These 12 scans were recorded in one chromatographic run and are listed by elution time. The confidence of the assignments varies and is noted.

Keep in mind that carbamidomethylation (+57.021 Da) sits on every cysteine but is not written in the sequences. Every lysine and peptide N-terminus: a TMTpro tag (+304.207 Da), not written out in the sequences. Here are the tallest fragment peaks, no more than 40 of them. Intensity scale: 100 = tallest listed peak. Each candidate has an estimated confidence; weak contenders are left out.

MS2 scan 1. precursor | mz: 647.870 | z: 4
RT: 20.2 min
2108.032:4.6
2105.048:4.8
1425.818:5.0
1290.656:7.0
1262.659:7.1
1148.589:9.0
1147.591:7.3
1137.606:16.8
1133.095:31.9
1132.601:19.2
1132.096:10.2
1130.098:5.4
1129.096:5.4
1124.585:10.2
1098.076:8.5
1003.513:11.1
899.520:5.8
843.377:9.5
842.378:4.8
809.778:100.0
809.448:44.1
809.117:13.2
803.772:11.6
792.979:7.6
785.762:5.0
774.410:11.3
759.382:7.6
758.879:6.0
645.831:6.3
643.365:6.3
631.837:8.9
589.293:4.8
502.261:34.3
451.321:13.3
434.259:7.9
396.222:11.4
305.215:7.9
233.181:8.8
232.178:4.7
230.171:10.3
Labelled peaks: 305.215 cleaved tag, 396.222 b4++, 434.259 b1+, 451.321 y1+, 502.261 b6++, 589.293 b8++, 643.365 parent-NH3++++, 645.831 b9++, 758.879 b11++, 759.382 b11++ 13C, 774.410 b4-NH3+, 792.979 y9++, 1003.513 b6+, 1290.656 b9+
Candidate: ENSRPDSSLPETSKK isolated at M+1
Conf.: secure, 99%
Alternatives: nothing close

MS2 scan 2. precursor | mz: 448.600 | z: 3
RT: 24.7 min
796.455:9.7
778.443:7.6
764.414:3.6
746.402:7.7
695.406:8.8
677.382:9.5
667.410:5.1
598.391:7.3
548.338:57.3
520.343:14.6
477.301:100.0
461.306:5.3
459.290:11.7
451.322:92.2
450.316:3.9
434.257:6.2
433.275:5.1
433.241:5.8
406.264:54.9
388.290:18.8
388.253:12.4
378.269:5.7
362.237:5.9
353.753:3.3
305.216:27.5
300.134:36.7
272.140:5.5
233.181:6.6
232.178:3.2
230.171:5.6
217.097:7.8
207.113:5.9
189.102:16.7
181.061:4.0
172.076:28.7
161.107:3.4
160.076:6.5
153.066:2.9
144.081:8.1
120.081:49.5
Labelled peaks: 120.081 Imm-F, 189.102 internal-S[Dehydrated]F-CO, 217.097 internal-S[Dehydrated]F, 305.216 cleaved tag, 378.269 a1+, 406.264 b1+, 451.322 y1+, 459.290 b2-H2O+, 477.301 b2+, 520.343 a3+, 548.338 b3+, 598.391 y2+, 667.410 y3+, 677.382 b4+, 746.402 b5+, 778.443 y4-H2O+, 796.455 y4+
Candidate: TAAES[Dehydrated]FK
Conf.: probable, 90%
Alternatives: nothing close

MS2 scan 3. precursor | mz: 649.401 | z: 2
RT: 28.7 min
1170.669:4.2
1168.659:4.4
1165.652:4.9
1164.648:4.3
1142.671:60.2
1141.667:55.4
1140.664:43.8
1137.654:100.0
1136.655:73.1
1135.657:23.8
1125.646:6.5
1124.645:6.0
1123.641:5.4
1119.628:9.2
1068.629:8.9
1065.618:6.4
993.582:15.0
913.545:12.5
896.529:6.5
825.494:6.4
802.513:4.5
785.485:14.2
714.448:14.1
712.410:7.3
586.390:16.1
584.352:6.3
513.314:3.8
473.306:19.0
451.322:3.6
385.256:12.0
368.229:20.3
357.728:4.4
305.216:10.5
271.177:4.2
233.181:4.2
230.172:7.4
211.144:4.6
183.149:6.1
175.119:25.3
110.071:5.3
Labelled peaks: 175.119 y1+, 271.177 y2-NH3+, 305.216 cleaved tag, 368.229 y3-NH3+, 385.256 y3+, 473.306 b2+, 513.314 y4+, 584.352 y5+, 586.390 b3+, 712.410 y6+, 714.448 b4+, 785.485 b5+, 825.494 y7+, 896.529 y8+, 913.545 b6+
Candidate: PALQAQPLR
Conf.: secure, 99%
Alternatives: nothing close

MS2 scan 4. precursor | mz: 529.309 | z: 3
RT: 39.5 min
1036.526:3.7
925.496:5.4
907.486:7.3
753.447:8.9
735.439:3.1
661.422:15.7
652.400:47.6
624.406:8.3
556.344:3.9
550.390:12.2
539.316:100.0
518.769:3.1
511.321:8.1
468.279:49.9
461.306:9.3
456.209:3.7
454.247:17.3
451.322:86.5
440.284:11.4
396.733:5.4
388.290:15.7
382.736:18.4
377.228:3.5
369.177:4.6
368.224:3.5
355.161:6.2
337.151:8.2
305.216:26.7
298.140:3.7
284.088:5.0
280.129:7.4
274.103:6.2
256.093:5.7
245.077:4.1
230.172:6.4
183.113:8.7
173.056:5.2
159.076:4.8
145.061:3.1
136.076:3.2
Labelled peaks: 136.076 Imm-Y, 159.076 internal-TG, 256.093 internal-TGD[Dehydrated], 284.088 internal-GD[Dehydrated]E, 305.216 cleaved tag, 369.177 internal-LTGD[Dehydrated], 440.284 a1+, 451.322 y1+, 468.279 b1+, 511.321 a2+, 539.316 b2+, 550.390 y2+, 624.406 a3+, 652.400 b3+, 661.422 y3-H2O+, 735.439 b4-H2O+, 753.447 b4+, 907.486 b6+, 1036.526 b7+
Candidate: YALTGD[Dehydrated]EVK
Conf.: outside chance, 35%
Alternatives: YALTGDE[Dehydrated]VK - outside chance, 30%; YALT[Dehydrated]GDEVK - outside chance, 20%
Same sequence; the site is what is uncertain.

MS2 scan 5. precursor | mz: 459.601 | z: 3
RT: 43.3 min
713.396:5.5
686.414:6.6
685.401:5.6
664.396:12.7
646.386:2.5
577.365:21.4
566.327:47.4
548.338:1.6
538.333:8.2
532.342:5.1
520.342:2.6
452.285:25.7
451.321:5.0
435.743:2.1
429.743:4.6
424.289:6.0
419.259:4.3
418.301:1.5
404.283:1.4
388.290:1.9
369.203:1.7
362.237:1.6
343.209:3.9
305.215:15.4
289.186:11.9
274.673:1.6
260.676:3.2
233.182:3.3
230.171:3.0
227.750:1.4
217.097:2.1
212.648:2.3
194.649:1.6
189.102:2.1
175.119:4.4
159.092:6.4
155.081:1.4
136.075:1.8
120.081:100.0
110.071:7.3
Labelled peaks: 120.081 Imm-F, 260.676 y2++, 289.186 y3++, 305.215 cleaved tag, 424.289 a1+, 451.321 y1+, 452.285 b1+, 520.342 y2+, 538.333 a2+, 566.327 b2+, 577.365 y3+, 646.386 y4-H2O+, 664.396 y4+, 685.401 a3+, 713.396 b3+
Candidate: FNFSGS[Dehydrated]K
Conf.: probable, 90%
Alternatives: nothing close

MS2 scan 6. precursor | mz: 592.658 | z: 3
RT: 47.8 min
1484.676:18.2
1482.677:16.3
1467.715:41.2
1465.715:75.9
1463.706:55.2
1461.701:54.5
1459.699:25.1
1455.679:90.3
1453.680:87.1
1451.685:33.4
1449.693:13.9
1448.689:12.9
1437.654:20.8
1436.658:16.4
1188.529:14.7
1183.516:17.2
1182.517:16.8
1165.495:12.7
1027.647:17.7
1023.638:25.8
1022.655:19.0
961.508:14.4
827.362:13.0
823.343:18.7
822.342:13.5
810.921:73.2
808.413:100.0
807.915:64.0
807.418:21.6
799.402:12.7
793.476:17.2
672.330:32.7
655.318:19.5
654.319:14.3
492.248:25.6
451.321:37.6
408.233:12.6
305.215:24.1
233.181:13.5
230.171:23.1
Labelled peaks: 305.215 cleaved tag, 451.321 y1+, 793.476 y4+
Candidate: NQWIDNVEK + a sodium ion in place of a proton (+21.982 Da) (site open)
Conf.: outside chance, 25%
Alternatives: nothing close

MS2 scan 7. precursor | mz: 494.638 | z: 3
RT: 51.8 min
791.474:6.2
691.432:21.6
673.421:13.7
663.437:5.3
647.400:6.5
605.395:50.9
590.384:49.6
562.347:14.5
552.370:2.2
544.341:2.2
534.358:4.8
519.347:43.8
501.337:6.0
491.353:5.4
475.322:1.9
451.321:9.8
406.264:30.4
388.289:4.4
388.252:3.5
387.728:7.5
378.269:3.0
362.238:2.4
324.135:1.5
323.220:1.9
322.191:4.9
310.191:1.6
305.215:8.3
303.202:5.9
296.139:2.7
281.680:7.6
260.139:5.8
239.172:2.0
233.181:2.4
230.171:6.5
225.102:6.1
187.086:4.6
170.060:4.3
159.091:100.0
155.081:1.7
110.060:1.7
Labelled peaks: 155.081 internal-AT[Dehydrated], 159.091 Imm-W, 303.202 y3++, 305.215 cleaved tag, 378.269 a1+, 387.728 y4-NH3++, 406.264 b1+, 451.321 y1+, 491.353 a2+, 501.337 b2-H2O+, 519.347 b2+, 534.358 y2+, 590.384 b3+, 605.395 y3+, 663.437 a4+, 673.421 b4-H2O+, 691.432 b4+, 791.474 y4+
Candidate: TLATWAT[Dehydrated]K
Conf.: probable, 85%
Alternatives: nothing close

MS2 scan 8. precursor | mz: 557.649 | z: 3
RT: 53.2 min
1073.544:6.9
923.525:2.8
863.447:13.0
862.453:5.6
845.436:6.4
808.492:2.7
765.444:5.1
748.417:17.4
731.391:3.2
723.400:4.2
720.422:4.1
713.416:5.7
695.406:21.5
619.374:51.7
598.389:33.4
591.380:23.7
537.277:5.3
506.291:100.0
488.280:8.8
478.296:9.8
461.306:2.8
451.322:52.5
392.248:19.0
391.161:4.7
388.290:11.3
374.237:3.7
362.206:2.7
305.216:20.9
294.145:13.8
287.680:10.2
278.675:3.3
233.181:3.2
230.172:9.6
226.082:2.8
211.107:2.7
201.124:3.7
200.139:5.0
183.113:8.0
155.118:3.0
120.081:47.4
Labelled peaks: 120.081 Imm-F, 183.113 internal-N[Ammonia-loss]I-CO, 211.107 internal-N[Ammonia-loss]I, 305.216 cleaved tag, 392.248 b1+, 451.322 y1+, 478.296 a2+, 488.280 b2-H2O+, 506.291 b2+, 591.380 a3+, 598.389 y2+, 619.374 b3+, 695.406 y3-H2O+, 713.416 y3+, 720.422 a4+, 731.391 b4-NH3+, 748.417 b4+, 808.492 y4-H2O+, 845.436 b5+, 923.525 y5+, 1073.544 b7+
Candidate: SNLEN[Ammonia-loss]IDFK
Conf.: favoured, 75%
Alternatives: nothing close

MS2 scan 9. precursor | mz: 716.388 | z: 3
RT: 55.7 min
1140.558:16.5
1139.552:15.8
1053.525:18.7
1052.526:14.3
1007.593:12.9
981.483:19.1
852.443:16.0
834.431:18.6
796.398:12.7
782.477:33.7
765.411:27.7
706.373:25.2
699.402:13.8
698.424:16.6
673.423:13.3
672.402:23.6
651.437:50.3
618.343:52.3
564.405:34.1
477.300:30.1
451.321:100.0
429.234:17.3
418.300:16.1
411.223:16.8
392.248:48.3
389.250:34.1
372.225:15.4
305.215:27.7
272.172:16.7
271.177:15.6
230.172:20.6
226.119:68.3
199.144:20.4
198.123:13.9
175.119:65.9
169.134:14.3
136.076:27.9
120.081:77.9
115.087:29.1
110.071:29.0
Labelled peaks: 120.081 Imm-F, 198.123 internal-PQ-CO, 226.119 internal-PQ, 305.215 cleaved tag, 392.248 b1+, 451.321 y1+, 564.405 y2+, 618.343 b3+, 651.437 y3+, 765.411 b4+, 782.477 y4+, 834.431 b5-H2O+, 852.443 b5+, 981.483 b6+, 1007.593 y6+, 1052.526 b7+, 1053.525 b7+ 13C, 1139.552 b8+, 1140.558 b8+ 13C
Candidate: SPEFSEASPQMSLK isolated at M+1
Conf.: secure, 99%
Alternatives: nothing close

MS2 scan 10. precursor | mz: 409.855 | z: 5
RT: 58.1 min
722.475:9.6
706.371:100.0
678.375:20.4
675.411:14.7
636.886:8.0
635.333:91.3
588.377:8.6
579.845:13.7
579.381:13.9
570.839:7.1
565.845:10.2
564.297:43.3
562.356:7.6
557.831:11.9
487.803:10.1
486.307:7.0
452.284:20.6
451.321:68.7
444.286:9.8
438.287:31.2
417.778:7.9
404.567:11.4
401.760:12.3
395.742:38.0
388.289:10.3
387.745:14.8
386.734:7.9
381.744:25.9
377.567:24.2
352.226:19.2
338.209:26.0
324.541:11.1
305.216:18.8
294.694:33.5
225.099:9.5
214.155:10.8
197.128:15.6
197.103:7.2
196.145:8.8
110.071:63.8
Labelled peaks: 110.071 Imm-H, 197.103 internal-SH-CO, 225.099 internal-SH, 294.694 y2++, 305.216 cleaved tag, 338.209 y3++, 352.226 b3++, 386.734 b4-H2O++, 387.745 y4++, 395.742 b4++, 444.286 y5++, 451.321 y1+, 452.284 b5++, 487.803 b6++, 570.839 b8-H2O++, 579.845 b8++, 588.377 y2+, 675.411 y3+
Candidate: RLESIAT[Dehydrated]TLVSHK
Conf.: uncertain, 45%
Alternatives: RLESIATT[Dehydrated]LVSHK - uncertain, 45%
Same sequence; the site is what is uncertain.

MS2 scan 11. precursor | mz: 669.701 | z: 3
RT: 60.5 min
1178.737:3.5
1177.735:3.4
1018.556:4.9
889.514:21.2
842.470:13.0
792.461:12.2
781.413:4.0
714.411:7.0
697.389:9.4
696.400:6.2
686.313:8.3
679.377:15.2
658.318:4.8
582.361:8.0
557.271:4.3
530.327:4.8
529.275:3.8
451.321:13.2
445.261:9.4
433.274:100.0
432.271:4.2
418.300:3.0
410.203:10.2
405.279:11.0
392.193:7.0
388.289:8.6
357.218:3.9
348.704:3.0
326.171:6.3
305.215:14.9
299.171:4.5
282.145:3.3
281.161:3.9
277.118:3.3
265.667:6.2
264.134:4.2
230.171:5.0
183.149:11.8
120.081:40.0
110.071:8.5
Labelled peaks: 120.081 Imm-F, 264.134 internal-PPS-H2O, 277.118 internal-FE, 282.145 internal-PPS, 305.215 cleaved tag, 405.279 a1+, 410.203 internal-PPSQ, 433.274 b1+, 445.261 y5++, 451.321 y1+, 530.327 b2+, 557.271 internal-PPSQF, 582.361 y2+, 679.377 y3+, 686.313 internal-PPSQFE, 696.400 b4-H2O+, 697.389 b4-NH3+, 714.411 b4+, 792.461 y4+, 842.470 b5+, 889.514 y5+, 1018.556 y6+
Candidate: QPPSQFEPLD[Dehydrated]MK
Conf.: probable, 90%
Alternatives: nothing close

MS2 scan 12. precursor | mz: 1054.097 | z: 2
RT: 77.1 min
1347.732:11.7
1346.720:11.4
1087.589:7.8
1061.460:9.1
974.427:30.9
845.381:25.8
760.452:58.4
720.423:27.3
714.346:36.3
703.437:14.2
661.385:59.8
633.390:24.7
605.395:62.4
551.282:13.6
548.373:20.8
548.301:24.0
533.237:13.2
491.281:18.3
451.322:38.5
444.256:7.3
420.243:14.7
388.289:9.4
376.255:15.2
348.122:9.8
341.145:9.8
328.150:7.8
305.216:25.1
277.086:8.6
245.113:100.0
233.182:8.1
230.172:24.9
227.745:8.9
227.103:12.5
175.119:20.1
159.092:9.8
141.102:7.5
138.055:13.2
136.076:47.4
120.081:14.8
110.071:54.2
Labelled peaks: 159.092 Imm-W, 305.216 cleaved tag, 328.150 internal-PET, 376.255 b1+, 451.322 y1+, 491.281 b2+, 548.301 b3+, 548.373 y2+, 605.395 y3+, 633.390 a4+, 661.385 b4+, 720.423 y4+, 760.452 b5+, 1087.589 b8+, 1346.720 y9+, 1347.732 y9+ 13C
Candidate: ADGIVPETWIDGPK isolated at M+1
Conf.: secure, 99%
Alternatives: nothing close

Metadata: Sample origin: Homo sapiens. The sample: material: cells. Protease for the digest: trypsin. Peptide fragmentation: HCD.